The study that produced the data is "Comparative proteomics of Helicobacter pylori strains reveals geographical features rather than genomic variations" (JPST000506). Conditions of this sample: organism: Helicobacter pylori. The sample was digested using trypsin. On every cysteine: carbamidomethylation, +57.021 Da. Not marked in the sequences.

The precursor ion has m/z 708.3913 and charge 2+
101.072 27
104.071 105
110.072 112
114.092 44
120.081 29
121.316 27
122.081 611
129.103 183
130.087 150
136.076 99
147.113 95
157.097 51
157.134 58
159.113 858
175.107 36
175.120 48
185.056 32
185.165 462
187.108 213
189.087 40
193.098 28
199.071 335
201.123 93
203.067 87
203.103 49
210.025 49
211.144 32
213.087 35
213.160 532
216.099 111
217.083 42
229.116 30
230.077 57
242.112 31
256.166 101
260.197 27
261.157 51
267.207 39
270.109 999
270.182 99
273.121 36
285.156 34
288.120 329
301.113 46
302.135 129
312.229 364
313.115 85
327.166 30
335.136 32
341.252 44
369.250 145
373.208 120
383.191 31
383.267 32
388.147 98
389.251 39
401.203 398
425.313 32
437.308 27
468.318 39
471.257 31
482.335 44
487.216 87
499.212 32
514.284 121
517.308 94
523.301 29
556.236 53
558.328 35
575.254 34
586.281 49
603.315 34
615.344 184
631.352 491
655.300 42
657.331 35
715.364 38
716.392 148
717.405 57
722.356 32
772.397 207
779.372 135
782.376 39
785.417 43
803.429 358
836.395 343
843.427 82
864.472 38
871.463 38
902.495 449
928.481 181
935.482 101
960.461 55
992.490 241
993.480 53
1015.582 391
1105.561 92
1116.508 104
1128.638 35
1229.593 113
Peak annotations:
  147.113 y1 +K
  261.157 y2 +N
  558.328 y5 +PSL
  615.344 y6 +G
  716.392 y7 +T
  803.429 y8 +S
  902.495 y9 +V
  1015.582 y10 +I
  217.083 b2 +DT
  288.120 b3 +A
  401.203 b4 +I
  514.284 b5 +I
  129.103 y1-H2O
  130.087 y1-NH3
  785.417 y8-H2O
  199.071 b2-H2O
  270.109 b3-H2O
  383.191 b4-H2O
  189.087 a2
  373.208 a4
  242.112 internal GPS
Peptide call: DTAIIVSTGPSLNK
P(correct): 99%
Modified residues: none | Calculated mass: 1414.7668 Da | Mass error: +0.9 ppm | Backbone bonds with an ion: 10 of 13
Likely co-fragmented peptide: IVVIGVGGGGSNM[Oxidation]IK [z=2] - b2 213.160, y2 260.197, b3 312.229, b4 425.313, b5 482.335, y7 722.356, y8 779.372, y9 836.395, y11 992.490